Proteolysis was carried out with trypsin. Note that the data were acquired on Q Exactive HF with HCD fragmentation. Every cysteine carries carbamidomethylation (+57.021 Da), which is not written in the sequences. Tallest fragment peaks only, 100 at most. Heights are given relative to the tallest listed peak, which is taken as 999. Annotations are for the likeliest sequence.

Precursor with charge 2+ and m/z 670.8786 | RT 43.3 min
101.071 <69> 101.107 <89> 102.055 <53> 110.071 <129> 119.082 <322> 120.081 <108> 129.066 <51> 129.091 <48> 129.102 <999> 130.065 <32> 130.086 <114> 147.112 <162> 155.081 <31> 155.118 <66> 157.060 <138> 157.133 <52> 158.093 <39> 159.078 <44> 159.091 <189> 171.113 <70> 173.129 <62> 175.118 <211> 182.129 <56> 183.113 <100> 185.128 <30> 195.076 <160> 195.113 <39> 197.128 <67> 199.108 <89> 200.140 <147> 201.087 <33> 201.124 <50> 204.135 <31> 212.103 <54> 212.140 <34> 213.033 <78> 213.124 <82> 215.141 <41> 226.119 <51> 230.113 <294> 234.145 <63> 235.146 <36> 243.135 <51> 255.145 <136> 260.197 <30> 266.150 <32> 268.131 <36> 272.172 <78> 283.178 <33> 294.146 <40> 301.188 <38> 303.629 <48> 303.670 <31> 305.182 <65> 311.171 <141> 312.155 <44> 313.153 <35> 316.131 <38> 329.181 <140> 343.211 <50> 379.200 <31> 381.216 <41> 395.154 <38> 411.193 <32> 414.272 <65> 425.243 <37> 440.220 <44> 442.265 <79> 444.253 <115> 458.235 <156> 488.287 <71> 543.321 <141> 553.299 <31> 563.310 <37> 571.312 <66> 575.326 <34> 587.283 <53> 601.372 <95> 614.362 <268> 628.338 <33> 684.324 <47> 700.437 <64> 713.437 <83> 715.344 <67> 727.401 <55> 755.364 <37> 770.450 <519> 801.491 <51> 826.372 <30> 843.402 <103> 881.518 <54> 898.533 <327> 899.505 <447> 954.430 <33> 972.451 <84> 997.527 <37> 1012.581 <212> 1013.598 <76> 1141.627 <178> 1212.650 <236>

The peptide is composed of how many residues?
The peptide is 13 residues long.

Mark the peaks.
101.11 is a1, 102.06 is E immonium, 158.09 is y1-NH3, 175.12 is y1, 182.13 is b2-H2O, 183.11 is b2-NH3, 200.14 is b2, 255.15 is y2-NH3, 272.17 is y2, 301.19 is a3, 311.17 is b3-H2O, 312.16 is b3-NH3, 329.18 is b3, 343.21 is y3, 414.27 is a4, 425.24 is b4-NH3, 442.27 is b4, 444.25 is y4, 543.32 is y5, 553.30 is b5-H2O, 571.31 is b5, 614.36 is y6, 628.34 is b6, 713.44 is y7, 727.40 is b7, 770.45 is y8, 899.51 is y9, 1012.58 is y10, 1141.63 is y11, 1212.65 is y12

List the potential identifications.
{"KAELEGVAVTAPR": "99%"}

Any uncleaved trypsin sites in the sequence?
Uncut after K1; total 1.